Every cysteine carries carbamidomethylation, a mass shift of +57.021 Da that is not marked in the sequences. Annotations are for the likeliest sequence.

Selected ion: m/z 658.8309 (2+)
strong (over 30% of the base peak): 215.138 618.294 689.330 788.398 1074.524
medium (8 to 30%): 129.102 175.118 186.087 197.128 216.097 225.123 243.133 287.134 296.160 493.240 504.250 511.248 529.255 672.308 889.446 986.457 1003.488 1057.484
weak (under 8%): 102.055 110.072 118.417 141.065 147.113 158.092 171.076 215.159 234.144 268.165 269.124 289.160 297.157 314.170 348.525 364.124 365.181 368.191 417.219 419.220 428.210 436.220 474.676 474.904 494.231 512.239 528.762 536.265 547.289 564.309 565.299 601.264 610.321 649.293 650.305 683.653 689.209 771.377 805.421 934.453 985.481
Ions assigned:
m/z 175.118: y1 +R
m/z 289.160: y2 +N
m/z 417.219: y3 +Q
m/z 504.250: y4 +S
m/z 618.294: y5 +N
m/z 689.330: y6 +A
m/z 788.398: y7 +V
m/z 889.446: y8 +T
m/z 1003.488: y9 +N
m/z 1074.524: y10 +A
m/z 243.133: b2 +EI
m/z 314.170: b3 +A
m/z 428.210: b4 +N
m/z 529.255: b5 +T
m/z 158.092: y1-17
m/z 601.264: y5-17
m/z 672.308: y6-17
m/z 771.377: y7-17
m/z 436.220: y8-18^2
m/z 985.481: y9-18
m/z 986.457: y9-17
m/z 493.240: y9-18^2
m/z 528.762: y10-18^2
m/z 225.123: b2-18
m/z 296.160: b3-18
m/z 511.248: b5-18
m/z 610.321: b6-18
m/z 102.055: a1
m/z 215.138: a2
m/z 186.087: int. AN
m/z 216.097: int. NT
m/z 269.124: int. ANT-18
m/z 287.134: int. ANT
Match: EIANTVANSQNR
Match confidence: 99%
Mods: none | Calculated mass: 1315.6480 Da | Mass error: -0.6 ppm | Bonds covered: 10 of 11 | Neutral mass: 1315.647 Da | Residues the ladder does not order: E1-I2

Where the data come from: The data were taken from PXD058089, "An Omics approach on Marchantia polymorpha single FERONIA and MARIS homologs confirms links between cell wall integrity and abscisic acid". This sample is of Marchantia polymorpha origin. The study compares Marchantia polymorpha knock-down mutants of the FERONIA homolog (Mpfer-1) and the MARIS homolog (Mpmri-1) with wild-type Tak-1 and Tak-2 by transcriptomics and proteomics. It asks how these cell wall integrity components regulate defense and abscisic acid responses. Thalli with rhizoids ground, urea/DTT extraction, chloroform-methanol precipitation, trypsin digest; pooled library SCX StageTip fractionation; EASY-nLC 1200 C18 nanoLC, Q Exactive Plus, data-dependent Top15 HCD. The sample: run type: fraction series; material: thallus with rhizoids; pooled conditions: Tak-1, Tak-2, Mpfer-1, Mpmri-1; extract: strong cation exchange fractionation; fraction: SCX fraction 5. The digestion used trypsin. MS/MS on Q Exactive Plus, fragmentation by HCD.